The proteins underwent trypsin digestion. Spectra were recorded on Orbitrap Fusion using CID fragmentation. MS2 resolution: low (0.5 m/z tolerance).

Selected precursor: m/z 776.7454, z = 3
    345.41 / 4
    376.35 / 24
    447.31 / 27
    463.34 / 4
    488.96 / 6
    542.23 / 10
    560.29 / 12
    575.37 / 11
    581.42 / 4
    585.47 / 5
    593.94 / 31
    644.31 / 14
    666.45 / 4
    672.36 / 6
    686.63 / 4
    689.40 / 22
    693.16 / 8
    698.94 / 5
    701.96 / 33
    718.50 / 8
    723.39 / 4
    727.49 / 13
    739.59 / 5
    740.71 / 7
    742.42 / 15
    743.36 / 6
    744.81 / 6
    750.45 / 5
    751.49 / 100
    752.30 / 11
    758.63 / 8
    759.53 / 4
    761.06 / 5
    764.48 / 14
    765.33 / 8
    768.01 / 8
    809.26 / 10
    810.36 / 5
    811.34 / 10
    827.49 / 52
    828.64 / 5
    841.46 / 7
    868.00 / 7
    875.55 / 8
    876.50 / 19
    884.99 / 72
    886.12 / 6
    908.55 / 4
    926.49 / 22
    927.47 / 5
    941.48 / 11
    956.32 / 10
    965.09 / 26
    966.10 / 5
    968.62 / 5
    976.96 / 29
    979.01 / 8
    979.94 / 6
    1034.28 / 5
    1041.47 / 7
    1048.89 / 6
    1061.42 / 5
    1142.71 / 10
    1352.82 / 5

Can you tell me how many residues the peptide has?
19 residues long.

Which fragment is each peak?
376.35 y1, 447.31 y2, 575.37 y3, 689.40 y4, 345.41 y4^2, 875.55 y5, 488.96 y6^2, 593.94 y8^2, 644.31 y9^2, 701.96 y10^2, 751.49 y11^2, 884.99 y14^2, 965.09 y15^2, 560.29 b5, 827.49 b8, 926.49 b9, 1041.47 b10, 1142.71 b11, 1352.82 b13, 727.49 b14^2, 941.48 b17^2, 976.96 b18^2, 742.42 y11-H2O^2, 542.23 b5-H2O, 908.55 b9-H2O, 718.50 b14-H2O^2, 811.34 b15-H2O^2, 828.64 b8 iso1, 927.47 b9 iso1

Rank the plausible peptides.
VNSVC[Carbamidomethyl]PGLVDTPLTWNQAK[TMT6plex] [0.99]

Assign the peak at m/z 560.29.
Ion: b5. m/z: 560.29. Corresponds to the first 5 residues (VNSVC), charge 1+.

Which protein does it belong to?
Oxidoreductase (PAPYR_10855, A0ABQ8U529), residues 217 to 235.

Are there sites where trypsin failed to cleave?
None present.

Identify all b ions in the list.
b5, b8, b9, b10, b11, b13, b14, b17 and b18.